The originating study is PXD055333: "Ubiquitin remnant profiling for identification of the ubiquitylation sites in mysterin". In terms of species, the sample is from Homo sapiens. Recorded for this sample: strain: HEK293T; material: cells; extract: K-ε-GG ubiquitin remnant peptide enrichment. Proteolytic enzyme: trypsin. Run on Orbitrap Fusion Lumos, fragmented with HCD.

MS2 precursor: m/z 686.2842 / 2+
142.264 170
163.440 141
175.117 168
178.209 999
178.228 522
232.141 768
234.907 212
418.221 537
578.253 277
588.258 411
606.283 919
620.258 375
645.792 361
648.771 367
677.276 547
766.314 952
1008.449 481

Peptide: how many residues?
10 residues.

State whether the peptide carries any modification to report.
Modified: yes (oxidation on M3, a diglycine remnant of ubiquitin on K4 and carbamidomethylation on C5).

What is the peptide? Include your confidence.
ESM[Oxidation]K[GG]C[Carbamidomethyl]GMWGR (0.99)

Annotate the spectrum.
y1 = 175.12 | y2 = 232.14 | y3 = 418.22 | y5 = 606.28 | y6 = 766.31 | y7 = 1008.45 | y8(2+) = 578.25 | parent-H2O(2+) = 677.28